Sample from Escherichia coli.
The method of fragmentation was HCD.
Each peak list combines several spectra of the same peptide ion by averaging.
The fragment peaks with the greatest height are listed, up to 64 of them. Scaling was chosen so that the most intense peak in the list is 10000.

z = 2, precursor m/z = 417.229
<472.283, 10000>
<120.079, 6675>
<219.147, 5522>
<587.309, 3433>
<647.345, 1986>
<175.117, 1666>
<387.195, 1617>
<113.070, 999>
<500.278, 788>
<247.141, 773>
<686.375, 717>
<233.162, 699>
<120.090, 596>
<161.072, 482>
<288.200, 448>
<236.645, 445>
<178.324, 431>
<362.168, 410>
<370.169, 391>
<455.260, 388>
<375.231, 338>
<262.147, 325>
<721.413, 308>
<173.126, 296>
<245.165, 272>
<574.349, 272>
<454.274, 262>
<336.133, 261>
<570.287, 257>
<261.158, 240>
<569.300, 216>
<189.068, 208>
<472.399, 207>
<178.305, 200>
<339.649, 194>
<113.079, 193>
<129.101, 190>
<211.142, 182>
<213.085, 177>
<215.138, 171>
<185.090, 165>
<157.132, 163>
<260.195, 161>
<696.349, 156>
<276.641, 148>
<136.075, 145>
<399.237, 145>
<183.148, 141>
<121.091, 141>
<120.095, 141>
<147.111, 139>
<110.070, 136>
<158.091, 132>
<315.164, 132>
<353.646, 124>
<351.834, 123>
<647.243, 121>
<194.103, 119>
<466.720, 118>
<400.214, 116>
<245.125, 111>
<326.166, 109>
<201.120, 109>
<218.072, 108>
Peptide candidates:
  FVDPLSR: 99%
Mods: none; Chemical formula: C38H60N10O11; Matched intensity: 71%; Backbone bonds with an ion: 6 of 6; From protein: Protein TraC (traC, P18004); Organism: Escherichia coli; Order not fixed by the main ion series: none
What each peak is:
175.117,y1
262.147,y2
375.231,y3
472.283,y4
236.645,y4(2+)
587.309,y5
686.375,y6
247.141,b2
362.168,b3
158.091,y1-NH3
454.274,y4-H2O
455.260,y4-NH3
569.300,y5-H2O
570.287,y5-NH3
219.147,a2
173.126,int LS-CO
183.148,int PL-CO
185.090,int DP-CO
201.120,int LS
211.142,int PL
213.085,int DP
326.166,int DPL
120.079,immonium F